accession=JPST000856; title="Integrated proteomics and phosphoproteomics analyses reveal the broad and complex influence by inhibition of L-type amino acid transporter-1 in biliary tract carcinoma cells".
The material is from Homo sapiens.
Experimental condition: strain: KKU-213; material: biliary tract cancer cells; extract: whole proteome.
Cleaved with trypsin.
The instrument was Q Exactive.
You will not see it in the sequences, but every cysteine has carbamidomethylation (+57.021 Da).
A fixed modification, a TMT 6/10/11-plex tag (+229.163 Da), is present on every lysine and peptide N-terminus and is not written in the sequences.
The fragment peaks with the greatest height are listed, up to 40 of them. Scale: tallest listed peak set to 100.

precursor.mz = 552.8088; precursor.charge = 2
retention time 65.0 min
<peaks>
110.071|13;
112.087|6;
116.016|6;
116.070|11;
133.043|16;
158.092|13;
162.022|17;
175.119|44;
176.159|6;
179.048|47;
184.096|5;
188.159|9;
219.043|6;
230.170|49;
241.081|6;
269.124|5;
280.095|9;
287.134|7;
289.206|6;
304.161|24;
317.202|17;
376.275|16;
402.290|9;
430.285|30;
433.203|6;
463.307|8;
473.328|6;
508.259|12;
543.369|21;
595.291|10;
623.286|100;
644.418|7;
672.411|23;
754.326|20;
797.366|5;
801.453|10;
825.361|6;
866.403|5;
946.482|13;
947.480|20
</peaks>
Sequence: SLLEEER
Match confidence: near certain, 99%
PTMs: only the fixed ones
Chemical formula: C44[13C]4H82N11[15N]O17
Calculated monoisotopic mass: 1103.6025 Da
Precursor mass error: +0.5 ppm
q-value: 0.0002
Explained peaks:
  175.119 y1
  304.161 y2
  433.203 y3
  317.202 b1
  430.285 b2
  543.369 b3
  672.411 b4
  801.453 b5
  158.092 y1-NH3
  287.134 y2-NH3
  289.206 a1
  402.290 a2
  644.418 a4
  112.087 imm(R-NH3)
  230.170 whole tag